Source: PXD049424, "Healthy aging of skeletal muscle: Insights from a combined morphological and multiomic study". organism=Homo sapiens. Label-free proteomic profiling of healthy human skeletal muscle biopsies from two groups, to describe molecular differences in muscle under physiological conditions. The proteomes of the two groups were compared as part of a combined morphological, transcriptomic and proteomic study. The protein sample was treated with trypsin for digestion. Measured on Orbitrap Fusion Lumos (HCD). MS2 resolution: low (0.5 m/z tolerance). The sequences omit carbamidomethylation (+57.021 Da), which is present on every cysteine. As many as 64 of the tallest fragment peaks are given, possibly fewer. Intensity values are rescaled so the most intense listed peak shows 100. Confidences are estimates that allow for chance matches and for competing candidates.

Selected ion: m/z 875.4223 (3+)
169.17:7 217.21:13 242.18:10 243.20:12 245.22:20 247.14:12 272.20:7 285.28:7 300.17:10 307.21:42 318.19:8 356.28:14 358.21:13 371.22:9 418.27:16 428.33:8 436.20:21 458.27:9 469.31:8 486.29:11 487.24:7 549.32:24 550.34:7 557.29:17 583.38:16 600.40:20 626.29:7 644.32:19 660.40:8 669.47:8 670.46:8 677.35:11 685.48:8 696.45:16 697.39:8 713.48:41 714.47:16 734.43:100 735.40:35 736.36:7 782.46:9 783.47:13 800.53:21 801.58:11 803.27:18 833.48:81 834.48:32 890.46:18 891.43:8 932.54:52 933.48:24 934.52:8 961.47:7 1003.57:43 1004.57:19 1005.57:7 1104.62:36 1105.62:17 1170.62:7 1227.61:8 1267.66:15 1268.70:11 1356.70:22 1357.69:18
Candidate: LMLQNISPSDAGEYTAVVGQLECK isolated at M+1 75%; alternatively another sequence or form 25%
Ions assigned: 734.43 [y6]; 833.48 [y7]; 932.54 [y8]; 1003.57 [y9]; 307.21 [y2]; 713.48 [b6]; 1104.62 [y10]; 735.40 [y6 13C]; 834.48 [y7 13C]; 549.32 [y4]; 933.48 [y8 13C]; 1356.70 [b13]; 436.20 [y3]; 800.53 [b7]; 245.22 [b2]; 600.40 [b5]; 1004.57 [y9 13C]; 1357.69 [b13 13C]; 1105.62 [y10 13C]; 418.27 [y3-H2O]; 696.45 [b6-NH3]; 583.38 [b5-NH3]; 714.47 [b6 13C]; 1267.66 [y11]; 783.47 [b7-NH3]; 217.21 [a2]; 358.21 [b3]; 486.29 [b4]; 677.35 [y5]; 1268.70 [y11 13C]; 801.58 [b7 13C]; 782.46 [b7-H2O]; 697.39 [b6-NH3 13C]; 469.31 [b4-NH3]; 1227.61 [b12]; 685.48 [a6]; 660.40 [y5-NH3]; 550.34 [y4 13C]; 1170.62 [b11]